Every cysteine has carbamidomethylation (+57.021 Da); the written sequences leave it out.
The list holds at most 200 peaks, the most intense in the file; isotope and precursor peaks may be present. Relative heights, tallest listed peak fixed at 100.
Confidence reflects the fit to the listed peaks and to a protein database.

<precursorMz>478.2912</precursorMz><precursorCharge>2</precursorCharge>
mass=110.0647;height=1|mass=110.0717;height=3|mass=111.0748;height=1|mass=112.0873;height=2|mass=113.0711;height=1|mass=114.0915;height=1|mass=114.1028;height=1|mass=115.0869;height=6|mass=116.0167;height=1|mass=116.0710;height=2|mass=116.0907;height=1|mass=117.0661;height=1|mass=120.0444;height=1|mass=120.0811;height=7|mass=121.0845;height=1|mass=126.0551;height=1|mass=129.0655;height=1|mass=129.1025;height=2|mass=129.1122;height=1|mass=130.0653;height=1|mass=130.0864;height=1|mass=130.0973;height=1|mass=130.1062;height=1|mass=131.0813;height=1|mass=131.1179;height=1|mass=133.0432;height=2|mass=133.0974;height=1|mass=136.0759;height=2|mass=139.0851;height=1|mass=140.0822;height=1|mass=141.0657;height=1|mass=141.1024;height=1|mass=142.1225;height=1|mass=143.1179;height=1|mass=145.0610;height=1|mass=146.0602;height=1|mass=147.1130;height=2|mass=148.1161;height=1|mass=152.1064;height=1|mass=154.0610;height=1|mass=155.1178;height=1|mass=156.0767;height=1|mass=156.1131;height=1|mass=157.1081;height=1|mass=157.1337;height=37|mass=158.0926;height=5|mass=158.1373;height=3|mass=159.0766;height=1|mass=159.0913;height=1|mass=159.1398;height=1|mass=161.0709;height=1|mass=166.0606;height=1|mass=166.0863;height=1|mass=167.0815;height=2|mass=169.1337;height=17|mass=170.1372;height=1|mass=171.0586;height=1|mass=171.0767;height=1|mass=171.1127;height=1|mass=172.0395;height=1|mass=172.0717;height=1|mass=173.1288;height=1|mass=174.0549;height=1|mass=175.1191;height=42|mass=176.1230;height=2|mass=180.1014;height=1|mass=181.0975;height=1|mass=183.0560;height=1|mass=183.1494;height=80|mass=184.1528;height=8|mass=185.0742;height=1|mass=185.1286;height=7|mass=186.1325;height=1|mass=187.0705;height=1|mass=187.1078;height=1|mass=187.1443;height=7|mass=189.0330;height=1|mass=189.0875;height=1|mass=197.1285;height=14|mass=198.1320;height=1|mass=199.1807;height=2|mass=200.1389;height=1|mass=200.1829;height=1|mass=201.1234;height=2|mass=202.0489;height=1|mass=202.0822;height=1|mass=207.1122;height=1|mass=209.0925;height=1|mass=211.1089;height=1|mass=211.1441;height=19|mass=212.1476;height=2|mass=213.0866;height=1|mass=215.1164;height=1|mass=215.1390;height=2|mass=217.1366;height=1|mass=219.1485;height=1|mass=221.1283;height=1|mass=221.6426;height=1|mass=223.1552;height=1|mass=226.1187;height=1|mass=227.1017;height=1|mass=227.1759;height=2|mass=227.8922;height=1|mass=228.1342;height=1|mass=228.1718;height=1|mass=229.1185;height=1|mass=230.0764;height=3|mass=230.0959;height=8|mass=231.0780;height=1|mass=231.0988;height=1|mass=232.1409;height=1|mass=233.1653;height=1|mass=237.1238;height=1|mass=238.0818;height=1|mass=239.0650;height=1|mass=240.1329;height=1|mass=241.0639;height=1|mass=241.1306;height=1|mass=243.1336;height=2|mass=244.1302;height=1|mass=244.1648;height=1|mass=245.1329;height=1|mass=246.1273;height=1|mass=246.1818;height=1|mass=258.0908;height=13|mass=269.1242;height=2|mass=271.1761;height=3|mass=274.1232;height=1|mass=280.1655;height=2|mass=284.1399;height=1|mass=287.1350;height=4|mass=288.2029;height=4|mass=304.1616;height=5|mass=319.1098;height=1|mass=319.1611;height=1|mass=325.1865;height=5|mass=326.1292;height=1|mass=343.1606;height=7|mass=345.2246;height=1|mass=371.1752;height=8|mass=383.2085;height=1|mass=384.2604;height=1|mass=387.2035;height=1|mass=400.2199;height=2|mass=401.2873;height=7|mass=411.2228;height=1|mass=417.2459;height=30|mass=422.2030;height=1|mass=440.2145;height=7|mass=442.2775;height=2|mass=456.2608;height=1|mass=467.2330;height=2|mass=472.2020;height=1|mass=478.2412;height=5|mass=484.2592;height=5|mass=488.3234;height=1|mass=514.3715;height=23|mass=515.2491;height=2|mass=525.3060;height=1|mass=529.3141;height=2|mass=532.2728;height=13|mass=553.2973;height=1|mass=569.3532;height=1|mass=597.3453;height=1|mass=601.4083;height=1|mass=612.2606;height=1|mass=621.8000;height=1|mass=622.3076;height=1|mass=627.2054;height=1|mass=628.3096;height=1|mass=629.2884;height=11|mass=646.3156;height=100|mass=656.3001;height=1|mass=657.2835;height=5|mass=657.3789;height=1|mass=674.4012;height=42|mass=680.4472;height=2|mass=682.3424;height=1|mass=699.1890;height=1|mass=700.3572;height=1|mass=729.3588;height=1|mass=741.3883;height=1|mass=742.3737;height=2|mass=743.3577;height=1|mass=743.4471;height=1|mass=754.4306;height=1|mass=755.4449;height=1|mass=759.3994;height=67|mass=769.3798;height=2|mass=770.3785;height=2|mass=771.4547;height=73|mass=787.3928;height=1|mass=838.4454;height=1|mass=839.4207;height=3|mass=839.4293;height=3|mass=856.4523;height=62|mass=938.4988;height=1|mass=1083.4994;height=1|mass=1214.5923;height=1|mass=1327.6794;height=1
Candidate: ALPCLLIR
P(correct): 99%
Formula: C43H78N12O10S
Mass error: -0.6 ppm
Explained intensity: 31%
Neutral mass: 954.568 Da
Order not shown by the fragments: A1-L2
Identified fragments: y6 (771.4547); y1 (175.1191); y5 (674.4012); a2 (157.1337); y4 (514.3715); internal-LPC (371.1752); y3 (401.2873); b2 (185.1286); internal-LPCL (484.2592); y1-17 (158.0926); y2 (288.2029); a2 M+1 (158.1373); y2-17 (271.1761); y1 M+1 (176.1230); imm R-17 (112.0873); imm C(cam) (133.0432); y1-18 (157.1081); y5-17 (657.3789); y6-17 (754.4306); internal-PCLLI (597.3453); internal-CLL (387.2035); b2 M+1 (186.1325); y3-17 (384.2604); imm R (129.1122); a2 M+2 (159.1398)

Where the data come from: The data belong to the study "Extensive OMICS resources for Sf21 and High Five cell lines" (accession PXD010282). Species listed for the study: Spodoptera frugiperda and Trichoplusia ni. Conditions of this sample: strain: Sf21; material: cells; extract: tryptic peptides, high pH reversed-phase prefractionated; method: MaxQuant Andromeda peak list, HCD FTMS. Protein cleavage by trypsin. Charge deconvolution was applied to those fragments whose charge was readable.